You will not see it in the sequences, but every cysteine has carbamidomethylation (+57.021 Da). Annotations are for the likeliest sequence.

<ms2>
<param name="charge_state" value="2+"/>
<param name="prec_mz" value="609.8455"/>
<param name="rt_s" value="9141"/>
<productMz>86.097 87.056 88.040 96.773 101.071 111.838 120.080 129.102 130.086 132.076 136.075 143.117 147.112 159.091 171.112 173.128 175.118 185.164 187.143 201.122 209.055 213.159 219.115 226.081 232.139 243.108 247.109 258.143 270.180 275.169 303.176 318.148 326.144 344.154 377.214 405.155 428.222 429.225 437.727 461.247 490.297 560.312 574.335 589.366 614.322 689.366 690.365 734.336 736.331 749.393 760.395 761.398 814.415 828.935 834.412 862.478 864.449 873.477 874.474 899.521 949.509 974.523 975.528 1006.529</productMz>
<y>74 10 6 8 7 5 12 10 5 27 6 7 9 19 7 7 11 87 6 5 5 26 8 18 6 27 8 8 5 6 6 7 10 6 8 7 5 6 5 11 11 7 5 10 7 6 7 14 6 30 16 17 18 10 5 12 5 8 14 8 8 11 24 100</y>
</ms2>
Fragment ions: 86.097: imm. L/I, 143.117: internal IG-CO, 171.112: internal IG, 173.128: internal SL-CO, 175.118: y1, 185.164: a2, 201.122: internal SL, 213.159: b2, 258.143: internal IGS, 270.180: b3, 377.214: y3, 490.297: y4, 560.312: y10++, 589.366: y5, 749.393: y6, 862.478: y7, 949.509: y8, 1006.529: y9
Call: VIGSLCVLTTR
Confidence: very high
Lower-ranked matches: -
PTMs: only the fixed ones
Bonds covered: 9 of 10
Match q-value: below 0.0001
Residues the ladder does not order: none

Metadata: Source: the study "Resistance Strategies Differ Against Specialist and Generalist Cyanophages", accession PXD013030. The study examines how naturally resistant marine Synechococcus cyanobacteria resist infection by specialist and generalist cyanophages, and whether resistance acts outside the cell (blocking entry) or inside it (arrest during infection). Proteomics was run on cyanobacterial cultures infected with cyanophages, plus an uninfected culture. The sample: organism: Synechococcus; treatment: cyanophage infection. enzyme=trypsin. Acquisition: HCD on Q Exactive.